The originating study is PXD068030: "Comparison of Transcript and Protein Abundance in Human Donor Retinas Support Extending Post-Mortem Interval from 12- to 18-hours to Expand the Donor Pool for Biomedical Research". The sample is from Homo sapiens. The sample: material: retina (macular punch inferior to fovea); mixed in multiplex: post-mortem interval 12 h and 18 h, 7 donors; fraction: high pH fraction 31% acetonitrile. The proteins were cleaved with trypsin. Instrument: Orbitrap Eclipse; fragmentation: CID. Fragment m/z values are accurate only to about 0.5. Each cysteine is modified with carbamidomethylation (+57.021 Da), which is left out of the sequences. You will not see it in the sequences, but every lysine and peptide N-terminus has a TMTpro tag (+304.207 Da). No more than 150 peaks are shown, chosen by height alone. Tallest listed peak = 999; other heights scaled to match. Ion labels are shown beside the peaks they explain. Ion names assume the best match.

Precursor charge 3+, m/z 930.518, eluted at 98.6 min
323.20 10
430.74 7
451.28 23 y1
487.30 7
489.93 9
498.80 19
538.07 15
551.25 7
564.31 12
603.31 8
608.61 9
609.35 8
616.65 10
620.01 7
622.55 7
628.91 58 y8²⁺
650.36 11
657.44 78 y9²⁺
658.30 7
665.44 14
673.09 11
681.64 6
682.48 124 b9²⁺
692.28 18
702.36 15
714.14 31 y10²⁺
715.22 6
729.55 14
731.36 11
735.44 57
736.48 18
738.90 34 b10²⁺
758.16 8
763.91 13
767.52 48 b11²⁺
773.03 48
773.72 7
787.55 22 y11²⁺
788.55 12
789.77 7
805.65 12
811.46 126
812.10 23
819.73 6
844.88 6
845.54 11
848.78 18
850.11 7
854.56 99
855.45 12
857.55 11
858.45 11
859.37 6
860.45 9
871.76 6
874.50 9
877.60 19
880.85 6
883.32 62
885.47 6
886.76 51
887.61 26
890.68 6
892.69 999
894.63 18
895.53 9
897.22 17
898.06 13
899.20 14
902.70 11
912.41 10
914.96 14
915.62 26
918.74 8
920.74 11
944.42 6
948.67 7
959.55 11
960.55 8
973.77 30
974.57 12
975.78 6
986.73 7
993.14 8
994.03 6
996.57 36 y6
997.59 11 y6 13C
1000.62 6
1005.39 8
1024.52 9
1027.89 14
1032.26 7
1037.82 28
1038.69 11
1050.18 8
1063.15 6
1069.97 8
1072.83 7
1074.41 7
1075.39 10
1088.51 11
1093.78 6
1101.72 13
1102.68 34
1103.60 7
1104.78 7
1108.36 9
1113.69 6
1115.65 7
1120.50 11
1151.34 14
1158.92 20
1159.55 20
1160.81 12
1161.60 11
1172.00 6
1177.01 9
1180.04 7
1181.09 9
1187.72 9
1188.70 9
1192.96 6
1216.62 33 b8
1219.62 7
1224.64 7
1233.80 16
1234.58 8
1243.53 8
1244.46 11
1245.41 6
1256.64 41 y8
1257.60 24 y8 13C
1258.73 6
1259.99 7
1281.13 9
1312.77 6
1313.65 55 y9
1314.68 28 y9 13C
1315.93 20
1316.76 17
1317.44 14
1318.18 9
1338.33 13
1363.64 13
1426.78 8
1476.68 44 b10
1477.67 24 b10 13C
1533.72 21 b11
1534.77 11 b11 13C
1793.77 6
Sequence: ANLQELDQFLGPYPYATLK
ID confidence: 0.90
PTMs: only the fixed ones
Calculated mass: 2788.5297 Da
Matched intensity: 21%
Bond coverage: 6 of 18
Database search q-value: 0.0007
Taxon: Homo sapiens
Order not fixed by the main ion series: A1-Q8, P12-Y13, P14-L18